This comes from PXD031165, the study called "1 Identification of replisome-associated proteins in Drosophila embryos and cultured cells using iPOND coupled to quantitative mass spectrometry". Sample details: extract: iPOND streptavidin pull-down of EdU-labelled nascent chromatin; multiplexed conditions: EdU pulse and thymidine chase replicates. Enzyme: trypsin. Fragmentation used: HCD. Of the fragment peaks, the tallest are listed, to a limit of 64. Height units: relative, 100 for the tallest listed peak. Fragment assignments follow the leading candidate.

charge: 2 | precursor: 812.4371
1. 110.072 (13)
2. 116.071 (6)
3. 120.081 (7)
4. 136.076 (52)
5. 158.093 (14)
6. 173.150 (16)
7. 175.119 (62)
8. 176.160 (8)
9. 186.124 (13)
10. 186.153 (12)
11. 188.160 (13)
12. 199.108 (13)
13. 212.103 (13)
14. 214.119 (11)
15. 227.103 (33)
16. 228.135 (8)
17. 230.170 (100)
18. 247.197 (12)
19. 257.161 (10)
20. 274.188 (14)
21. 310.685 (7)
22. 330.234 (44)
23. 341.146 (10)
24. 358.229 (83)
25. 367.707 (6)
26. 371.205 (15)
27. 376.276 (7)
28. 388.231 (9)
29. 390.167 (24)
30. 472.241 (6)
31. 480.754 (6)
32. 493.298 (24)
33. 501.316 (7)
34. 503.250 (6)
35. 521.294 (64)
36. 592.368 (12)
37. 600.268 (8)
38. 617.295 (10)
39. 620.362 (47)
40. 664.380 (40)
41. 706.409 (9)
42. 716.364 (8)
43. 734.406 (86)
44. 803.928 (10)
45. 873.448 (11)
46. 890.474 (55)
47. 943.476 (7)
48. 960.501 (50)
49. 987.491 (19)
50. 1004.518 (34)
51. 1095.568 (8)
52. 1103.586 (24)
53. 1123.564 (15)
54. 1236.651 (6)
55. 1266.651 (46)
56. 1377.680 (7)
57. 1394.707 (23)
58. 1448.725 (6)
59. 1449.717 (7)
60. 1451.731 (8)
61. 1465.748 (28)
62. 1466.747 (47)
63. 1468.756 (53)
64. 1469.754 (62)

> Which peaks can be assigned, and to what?
mz,ion
175.119,y1
274.188,y2
388.231,y3
501.316,y4
664.380,y5
890.474,y7
1004.518,y8
1103.586,y9
1266.651,y10
358.229,b1
521.294,b2
620.362,b3
734.406,b4
960.501,b6
1123.564,b7
1236.651,b8
158.093,y1-NH3
257.161,y2-NH3
371.205,y3-NH3
873.448,y7-NH3
987.491,y8-NH3
943.476,b6-NH3
330.234,a1
493.298,a2
592.368,a3
706.409,a4
1095.568,a7
803.928,parent-NH3 2+
186.124,int(VN-CO)
199.108,int(PE-CO)
212.103,int(NP)
214.119,int(VN)
227.103,int(PE)
228.135,int(LN)
341.146,int(NPE)
390.167,int(PEY)
503.250,int(PEYL)
617.295,int(PEYLN)
716.364,int(PEYLNV)
136.076,imm Y
230.170,intact tag

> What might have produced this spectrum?
(+229.16)-QYVNPEYLNVR
Conf.: very strong
Alternative assignments: n/a

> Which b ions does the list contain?
b1, b2, b3, b4, b6, b7 and b8.

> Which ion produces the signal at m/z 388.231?
Identity of m/z 388.231: y3 - the last 3 residues (NVR), charge 1+.

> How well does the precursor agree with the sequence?
The calculated value is m/z 812.4382, and the resulting error is -1.4 ppm.

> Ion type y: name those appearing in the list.
y1, y2, y3, y4, y5, y7, y8, y9 and y10.